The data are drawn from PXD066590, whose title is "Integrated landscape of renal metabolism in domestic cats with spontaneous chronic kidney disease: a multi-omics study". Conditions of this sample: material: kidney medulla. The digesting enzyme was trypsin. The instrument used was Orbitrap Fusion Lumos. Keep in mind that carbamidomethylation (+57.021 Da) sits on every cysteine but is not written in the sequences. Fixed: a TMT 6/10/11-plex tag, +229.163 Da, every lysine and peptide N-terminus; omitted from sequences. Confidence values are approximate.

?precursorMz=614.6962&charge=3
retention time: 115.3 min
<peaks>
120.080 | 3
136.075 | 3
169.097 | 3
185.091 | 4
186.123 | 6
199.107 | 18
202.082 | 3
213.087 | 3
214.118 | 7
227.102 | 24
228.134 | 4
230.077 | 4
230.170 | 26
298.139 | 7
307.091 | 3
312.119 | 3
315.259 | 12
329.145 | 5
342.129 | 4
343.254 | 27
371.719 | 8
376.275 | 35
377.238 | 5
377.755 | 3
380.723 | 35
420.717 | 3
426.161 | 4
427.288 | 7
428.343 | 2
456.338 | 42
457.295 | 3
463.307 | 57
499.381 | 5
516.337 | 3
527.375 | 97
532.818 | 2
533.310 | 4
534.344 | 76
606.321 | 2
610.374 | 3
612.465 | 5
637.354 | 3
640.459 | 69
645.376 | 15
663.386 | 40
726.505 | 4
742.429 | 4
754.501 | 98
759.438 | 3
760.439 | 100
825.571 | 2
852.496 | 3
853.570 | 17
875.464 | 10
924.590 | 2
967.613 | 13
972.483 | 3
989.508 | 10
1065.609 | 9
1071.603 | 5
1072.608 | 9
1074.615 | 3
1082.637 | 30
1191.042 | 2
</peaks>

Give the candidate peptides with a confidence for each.
1. IIAINVNDPEASK [99%]

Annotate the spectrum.
y5: 760.44
b5: 754.50
b3: 527.38
y3: 534.34
b4: 640.46
y2: 463.31
b2: 456.34
y4: 663.39
y1: 376.28
y5^2: 380.72
b8: 1082.64
b1: 343.25
whole tag: 230.17
int(PE): 227.10
int(PE-CO): 199.11
b6: 853.57
y4-H2O: 645.38
b7: 967.61
a1: 315.26
y6: 875.46
y7: 989.51
b8-NH3: 1065.61
y5-H2O^2: 371.72
int(PEA): 298.14
int(NV): 214.12
int(NV-CO): 186.12
a3: 499.38
a4: 612.47
int(VND): 329.15
int(DPE): 342.13
a5: 726.51
int(DP-CO): 185.09
y5-H2O: 742.43
int(IN): 228.13
int(ND): 230.08
int(DP): 213.09
y7-NH3: 972.48
y3-H2O: 516.34
int(ND-CO): 202.08
a2: 428.34
a6: 825.57